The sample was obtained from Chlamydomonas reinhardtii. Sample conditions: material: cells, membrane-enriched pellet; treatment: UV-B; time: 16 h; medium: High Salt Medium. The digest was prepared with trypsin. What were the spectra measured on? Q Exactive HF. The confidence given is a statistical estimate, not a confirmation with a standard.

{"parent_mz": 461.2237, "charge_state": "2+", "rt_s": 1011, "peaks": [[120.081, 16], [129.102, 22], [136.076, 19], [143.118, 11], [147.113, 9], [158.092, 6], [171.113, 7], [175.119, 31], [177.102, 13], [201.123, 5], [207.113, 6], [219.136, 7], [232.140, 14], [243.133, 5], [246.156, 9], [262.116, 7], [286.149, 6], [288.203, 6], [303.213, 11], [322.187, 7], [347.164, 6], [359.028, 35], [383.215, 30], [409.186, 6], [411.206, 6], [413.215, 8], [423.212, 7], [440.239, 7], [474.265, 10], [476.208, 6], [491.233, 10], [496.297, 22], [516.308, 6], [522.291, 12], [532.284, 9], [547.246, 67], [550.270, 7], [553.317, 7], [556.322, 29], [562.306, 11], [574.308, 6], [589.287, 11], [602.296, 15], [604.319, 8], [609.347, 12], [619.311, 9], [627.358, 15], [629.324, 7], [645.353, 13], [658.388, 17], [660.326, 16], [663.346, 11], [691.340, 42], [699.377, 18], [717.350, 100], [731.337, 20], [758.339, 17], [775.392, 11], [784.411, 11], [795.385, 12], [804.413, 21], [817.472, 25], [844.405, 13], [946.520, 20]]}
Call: GFGIAEDGR, probability 99%
Intensity explained: 29% | Bond coverage: 7 of 8 | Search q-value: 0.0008 | From protein: Pyruvate dehydrogenase E1 component subunit alpha (CHLRE_02g099850v5, A0A2K3E272) | Organism: Chlamydomonas reinhardtii | Measured neutral mass: 920.433 Da | Order taken from the database: G1-F2
Assignments: 175.119 is y1; 232.140 is y2; 347.164 is y3; 476.208 is y4; 547.246 is y5; 660.326 is y6; 717.350 is y7; 262.116 is b3; 158.092 is y1-NH3; 177.102 is a2; 120.081 is immonium F